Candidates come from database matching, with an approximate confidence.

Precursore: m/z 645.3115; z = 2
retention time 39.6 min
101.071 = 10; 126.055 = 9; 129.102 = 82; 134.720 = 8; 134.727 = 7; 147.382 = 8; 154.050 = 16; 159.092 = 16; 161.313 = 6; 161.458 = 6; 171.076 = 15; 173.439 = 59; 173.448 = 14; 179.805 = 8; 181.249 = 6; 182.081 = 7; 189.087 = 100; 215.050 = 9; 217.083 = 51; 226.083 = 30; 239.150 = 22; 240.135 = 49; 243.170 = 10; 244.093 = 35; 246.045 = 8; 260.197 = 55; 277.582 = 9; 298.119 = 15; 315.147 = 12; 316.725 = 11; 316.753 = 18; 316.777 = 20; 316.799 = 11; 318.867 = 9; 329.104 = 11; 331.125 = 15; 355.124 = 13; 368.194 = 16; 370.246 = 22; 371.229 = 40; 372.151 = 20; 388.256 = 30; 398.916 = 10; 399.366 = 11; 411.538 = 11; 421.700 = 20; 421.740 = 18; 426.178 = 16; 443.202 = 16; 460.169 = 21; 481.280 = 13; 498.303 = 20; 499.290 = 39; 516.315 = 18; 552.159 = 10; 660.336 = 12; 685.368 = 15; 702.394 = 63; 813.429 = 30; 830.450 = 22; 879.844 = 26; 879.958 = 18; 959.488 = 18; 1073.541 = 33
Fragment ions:
imm. Q 101.071
imm. W 159.092
a2 189.087
b2 217.083
int(EN-18) 226.083
y2-17 243.170
int(EN) 244.093
y2 260.197
int(QW) 315.147
b3 331.125
y3-18 370.246
y3-17 371.229
int(NEQ) 372.151
y3 388.256
int(QWQ) 443.202
b4 460.169
y4-18 498.303
y4-17 499.290
y4 516.315
y5-17 685.368
y5 702.394
y6-17 813.429
y6 830.450
y7 959.488
y8 1073.541
Top hit: SENEQWQQKL
Chance of being right: 99%
Modified residues: none
Molecular formula: C55H84N16O20
Calculated mass: 1288.6048 Da
Explained intensity: 54%
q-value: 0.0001
Species: Homo sapiens
Precursor neutral mass: 1288.608 Da

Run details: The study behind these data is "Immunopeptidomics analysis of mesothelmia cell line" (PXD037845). The sample derives from Homo sapiens. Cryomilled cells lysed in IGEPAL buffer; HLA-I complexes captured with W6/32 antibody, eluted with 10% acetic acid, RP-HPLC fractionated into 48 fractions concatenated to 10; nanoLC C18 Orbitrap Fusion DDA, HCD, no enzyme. Take into account that no protease digestion was applied to these peptides. Tandem mass spectra were obtained on Orbitrap Fusion.